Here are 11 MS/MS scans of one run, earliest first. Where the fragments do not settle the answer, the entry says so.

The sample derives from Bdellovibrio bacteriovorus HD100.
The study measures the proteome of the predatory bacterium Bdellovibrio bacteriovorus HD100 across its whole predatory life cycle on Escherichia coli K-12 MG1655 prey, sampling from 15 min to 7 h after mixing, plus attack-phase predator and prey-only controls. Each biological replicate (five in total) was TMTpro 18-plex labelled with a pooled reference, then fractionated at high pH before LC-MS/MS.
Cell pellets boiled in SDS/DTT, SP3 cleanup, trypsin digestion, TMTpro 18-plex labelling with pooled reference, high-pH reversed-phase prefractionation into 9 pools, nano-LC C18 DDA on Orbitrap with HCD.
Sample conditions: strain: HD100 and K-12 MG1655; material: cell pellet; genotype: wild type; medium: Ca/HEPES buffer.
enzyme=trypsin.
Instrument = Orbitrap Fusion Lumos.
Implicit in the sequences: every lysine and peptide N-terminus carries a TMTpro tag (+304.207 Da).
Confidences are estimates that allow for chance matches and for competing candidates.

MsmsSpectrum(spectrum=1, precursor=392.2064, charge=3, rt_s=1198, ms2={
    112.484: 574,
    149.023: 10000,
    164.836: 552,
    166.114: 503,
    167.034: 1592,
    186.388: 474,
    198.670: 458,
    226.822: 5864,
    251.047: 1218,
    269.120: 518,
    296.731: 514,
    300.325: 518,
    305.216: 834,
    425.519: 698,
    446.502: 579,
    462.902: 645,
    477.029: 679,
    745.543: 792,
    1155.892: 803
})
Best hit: no peptide assigned

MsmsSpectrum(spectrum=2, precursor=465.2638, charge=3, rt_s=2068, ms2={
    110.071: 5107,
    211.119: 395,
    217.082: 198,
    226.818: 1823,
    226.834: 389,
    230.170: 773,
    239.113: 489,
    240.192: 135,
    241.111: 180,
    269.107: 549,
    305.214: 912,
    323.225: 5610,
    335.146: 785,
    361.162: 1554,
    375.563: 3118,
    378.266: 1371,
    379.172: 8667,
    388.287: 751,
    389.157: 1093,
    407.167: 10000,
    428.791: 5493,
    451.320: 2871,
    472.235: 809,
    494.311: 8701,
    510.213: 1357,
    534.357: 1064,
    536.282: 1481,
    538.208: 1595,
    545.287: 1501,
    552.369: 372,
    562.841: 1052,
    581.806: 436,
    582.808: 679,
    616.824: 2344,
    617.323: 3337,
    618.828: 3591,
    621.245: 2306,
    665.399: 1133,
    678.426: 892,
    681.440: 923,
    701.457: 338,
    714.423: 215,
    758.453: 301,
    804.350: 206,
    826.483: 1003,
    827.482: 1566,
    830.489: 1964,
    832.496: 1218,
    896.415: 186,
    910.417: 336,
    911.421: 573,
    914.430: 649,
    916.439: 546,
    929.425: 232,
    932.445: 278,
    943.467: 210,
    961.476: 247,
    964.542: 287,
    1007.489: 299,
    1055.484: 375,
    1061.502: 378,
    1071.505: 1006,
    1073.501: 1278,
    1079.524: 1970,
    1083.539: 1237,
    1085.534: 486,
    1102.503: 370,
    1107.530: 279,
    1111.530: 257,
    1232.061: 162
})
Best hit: unknown

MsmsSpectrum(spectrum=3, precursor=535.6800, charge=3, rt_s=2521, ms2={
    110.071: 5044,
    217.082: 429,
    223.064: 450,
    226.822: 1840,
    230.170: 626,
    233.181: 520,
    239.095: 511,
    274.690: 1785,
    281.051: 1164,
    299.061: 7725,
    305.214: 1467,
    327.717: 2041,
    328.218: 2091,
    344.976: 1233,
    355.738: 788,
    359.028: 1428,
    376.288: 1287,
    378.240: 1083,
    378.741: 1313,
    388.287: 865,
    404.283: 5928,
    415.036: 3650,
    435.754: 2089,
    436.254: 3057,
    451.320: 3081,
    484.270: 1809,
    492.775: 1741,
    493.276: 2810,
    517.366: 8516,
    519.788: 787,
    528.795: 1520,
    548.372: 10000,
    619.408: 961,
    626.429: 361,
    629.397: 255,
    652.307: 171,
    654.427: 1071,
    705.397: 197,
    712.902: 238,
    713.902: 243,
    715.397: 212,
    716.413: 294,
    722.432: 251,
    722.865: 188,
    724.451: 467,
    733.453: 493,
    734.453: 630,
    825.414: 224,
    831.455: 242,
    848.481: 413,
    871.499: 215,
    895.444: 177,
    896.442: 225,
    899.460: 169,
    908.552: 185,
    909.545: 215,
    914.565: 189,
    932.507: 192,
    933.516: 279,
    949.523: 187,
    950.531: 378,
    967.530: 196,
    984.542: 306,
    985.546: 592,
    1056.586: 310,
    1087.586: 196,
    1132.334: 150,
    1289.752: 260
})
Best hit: none found
A peptide near this m/z would explain some peaks: VIHTDNAPK (3+, m/z 534.99): 451.320 = y_1 | 517.366 = b_2 | 548.372 = y_2 | 619.408 = y_3 | 654.427 = b_3 | 733.453 = y_4 | 848.481 = y_5 | 949.523 = y_6 | 984.542 = b_6

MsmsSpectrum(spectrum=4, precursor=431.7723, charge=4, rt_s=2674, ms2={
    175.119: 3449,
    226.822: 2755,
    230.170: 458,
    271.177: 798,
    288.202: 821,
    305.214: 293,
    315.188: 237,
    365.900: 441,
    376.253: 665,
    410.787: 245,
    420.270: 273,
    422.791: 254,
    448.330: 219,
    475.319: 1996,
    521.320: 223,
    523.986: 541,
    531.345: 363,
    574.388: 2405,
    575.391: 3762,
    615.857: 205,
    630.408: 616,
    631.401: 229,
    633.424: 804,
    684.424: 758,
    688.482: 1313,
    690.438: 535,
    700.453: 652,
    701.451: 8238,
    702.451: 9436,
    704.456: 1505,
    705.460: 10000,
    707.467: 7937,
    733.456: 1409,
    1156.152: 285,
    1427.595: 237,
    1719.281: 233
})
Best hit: unassigned

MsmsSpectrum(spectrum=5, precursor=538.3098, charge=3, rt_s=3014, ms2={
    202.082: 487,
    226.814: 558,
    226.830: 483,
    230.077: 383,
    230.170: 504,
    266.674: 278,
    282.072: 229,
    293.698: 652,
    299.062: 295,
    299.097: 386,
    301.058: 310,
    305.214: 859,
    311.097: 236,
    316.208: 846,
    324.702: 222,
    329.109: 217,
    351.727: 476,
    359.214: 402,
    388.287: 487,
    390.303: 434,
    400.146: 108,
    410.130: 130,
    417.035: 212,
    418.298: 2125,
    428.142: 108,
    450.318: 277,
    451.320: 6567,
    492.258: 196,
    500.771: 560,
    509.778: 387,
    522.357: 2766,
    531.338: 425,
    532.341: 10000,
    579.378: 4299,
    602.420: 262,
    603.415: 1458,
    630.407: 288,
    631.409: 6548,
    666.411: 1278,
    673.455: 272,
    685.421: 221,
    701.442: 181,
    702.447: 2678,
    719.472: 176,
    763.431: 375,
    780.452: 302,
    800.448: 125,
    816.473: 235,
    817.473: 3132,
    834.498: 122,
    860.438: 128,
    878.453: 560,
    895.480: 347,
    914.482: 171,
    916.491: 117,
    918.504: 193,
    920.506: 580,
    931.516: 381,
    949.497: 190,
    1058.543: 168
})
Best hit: VQGQTESQK, 0.45
Annotated peaks: 451.320 = y_1 | 579.378 = y_2 | 666.411 = y_3 | 532.341 = b_2 | 324.702 = y_3-H2O^2 | 800.448 = b_5-H2O | 305.214 = intact tag

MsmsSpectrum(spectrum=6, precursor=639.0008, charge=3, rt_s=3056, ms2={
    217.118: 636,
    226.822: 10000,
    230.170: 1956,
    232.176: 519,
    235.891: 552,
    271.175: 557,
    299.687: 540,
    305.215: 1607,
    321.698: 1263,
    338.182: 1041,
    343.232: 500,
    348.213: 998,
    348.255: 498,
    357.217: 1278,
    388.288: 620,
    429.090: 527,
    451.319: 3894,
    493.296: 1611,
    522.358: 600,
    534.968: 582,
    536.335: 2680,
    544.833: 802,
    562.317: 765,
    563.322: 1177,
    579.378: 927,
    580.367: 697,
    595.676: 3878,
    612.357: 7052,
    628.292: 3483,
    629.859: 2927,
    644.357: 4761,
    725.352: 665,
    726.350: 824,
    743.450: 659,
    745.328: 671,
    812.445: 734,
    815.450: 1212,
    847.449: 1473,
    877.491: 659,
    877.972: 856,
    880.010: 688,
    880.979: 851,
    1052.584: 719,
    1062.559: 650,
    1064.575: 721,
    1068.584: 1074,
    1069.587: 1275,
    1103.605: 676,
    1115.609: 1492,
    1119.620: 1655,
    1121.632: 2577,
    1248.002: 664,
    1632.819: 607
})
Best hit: no confident match

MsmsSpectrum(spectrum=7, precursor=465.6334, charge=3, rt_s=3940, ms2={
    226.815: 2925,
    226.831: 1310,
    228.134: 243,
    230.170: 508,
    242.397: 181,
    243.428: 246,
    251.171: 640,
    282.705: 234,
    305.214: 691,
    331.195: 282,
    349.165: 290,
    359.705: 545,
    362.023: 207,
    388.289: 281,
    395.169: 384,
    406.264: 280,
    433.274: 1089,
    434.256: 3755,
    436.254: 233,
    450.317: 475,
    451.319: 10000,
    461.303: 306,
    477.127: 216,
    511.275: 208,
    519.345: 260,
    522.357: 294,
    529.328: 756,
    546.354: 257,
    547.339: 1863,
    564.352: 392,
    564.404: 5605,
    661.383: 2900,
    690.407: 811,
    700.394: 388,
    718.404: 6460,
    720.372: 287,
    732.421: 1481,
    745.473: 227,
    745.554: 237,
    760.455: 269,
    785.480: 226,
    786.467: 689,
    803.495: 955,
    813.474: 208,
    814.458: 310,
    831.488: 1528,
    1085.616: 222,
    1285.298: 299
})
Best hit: EINGLIK, 0.90
Modified residues: only the fixed ones
Chemical formula: C51[13C]14H113N11[15N]4O17
Precursor mass error: -0.4 ppm
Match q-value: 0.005
Source protein: Chemotaxis protein (B9G79_03120, A0A1Z3N586)
Annotated peaks: 451.319 = y_1 | 564.404 = y_2 | 282.705 = y_2^2 | 434.256 = b_1 | 547.339 = b_2 | 661.383 = b_3 | 718.404 = b_4 | 831.488 = b_5 | 529.328 = b_2-H2O | 700.394 = b_4-H2O | 813.474 = b_5-H2O | 814.458 = b_5-NH3 | 406.264 = a_1 | 519.345 = a_2 | 690.407 = a_4 | 803.495 = a_5 | 228.134 = int(IN) | 305.214 = intact tag

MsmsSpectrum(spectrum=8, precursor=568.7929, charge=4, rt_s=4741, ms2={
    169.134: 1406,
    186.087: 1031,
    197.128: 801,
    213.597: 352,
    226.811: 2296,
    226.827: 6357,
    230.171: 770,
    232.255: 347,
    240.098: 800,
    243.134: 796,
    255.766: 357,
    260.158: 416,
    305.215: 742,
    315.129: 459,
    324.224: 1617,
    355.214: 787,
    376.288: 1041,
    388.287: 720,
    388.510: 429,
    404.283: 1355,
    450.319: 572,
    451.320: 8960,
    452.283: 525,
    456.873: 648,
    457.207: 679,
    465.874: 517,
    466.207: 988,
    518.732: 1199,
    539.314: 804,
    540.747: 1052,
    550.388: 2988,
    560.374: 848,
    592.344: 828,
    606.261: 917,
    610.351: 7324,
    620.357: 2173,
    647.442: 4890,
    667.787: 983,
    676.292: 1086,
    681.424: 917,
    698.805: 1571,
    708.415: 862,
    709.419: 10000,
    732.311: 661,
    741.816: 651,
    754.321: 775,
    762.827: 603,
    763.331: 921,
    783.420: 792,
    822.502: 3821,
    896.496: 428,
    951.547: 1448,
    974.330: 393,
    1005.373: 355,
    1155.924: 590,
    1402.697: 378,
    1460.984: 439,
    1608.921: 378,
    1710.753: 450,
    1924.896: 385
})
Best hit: unknown

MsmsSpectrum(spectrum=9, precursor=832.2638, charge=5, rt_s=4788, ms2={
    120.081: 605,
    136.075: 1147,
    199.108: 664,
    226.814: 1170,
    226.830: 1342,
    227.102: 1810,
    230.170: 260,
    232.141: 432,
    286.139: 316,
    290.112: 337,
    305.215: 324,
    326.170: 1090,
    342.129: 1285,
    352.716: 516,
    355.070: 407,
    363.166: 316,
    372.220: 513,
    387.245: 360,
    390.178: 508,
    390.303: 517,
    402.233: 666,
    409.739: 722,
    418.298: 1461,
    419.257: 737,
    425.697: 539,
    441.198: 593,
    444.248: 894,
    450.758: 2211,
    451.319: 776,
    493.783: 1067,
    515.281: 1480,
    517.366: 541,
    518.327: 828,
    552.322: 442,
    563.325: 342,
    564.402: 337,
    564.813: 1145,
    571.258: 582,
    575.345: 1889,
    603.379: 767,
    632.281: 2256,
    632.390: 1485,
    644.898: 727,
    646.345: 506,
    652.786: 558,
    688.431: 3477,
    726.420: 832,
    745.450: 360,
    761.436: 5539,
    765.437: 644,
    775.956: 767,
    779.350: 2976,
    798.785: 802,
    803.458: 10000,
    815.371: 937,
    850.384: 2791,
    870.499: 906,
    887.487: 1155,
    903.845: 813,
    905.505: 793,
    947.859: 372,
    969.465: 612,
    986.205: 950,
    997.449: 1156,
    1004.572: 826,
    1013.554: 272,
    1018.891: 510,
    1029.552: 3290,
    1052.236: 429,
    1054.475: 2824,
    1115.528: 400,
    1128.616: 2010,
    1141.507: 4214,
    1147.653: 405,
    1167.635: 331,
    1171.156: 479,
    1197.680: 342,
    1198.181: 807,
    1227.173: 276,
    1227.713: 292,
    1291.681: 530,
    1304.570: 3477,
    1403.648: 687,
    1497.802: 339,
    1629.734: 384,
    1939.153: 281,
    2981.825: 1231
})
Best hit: GQLTGGSVVVDMTTITNEDVKDAGYNKK, 0.90
Modified residues: only the fixed ones
Chemical formula: C156[13C]28H306N38[15N]8O58S
Precursor mass error: -0.1 ppm
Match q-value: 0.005
Source protein: YCE I like family protein (Bd2001, Q6MLK7)
Annotated peaks: 451.319 = y_1 | 644.898 = y_6^2 | 1197.680 = y_13^2 | 798.785 = y_13^3 | 903.845 = y_16^3 | 1018.891 = y_19^3 | 603.379 = b_3 | 905.505 = b_7 | 1004.572 = b_8 | 887.487 = b_7-H2O | 136.075 = imm. Y | 305.215 = intact tag | 1198.181 = y_13^2+i

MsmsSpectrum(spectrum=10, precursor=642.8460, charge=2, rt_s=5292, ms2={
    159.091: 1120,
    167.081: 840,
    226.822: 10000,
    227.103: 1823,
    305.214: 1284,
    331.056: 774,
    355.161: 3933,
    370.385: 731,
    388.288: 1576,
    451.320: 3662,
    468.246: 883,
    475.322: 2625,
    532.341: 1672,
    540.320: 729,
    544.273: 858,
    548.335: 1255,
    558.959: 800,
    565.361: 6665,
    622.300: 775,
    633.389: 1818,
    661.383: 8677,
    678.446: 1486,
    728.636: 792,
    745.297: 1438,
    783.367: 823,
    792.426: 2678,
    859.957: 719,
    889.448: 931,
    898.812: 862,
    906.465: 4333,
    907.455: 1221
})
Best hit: no confident match

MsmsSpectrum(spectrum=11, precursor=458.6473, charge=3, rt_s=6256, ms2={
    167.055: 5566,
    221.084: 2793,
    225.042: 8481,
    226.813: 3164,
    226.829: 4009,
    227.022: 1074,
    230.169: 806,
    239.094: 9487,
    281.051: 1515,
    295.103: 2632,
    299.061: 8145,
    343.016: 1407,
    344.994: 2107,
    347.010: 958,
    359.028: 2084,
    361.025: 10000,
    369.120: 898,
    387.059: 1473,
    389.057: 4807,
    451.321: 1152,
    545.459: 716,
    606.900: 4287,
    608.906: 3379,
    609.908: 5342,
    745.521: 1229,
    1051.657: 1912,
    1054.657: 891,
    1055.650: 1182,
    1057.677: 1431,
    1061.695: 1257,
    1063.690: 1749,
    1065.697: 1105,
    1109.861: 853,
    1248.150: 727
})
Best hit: not identified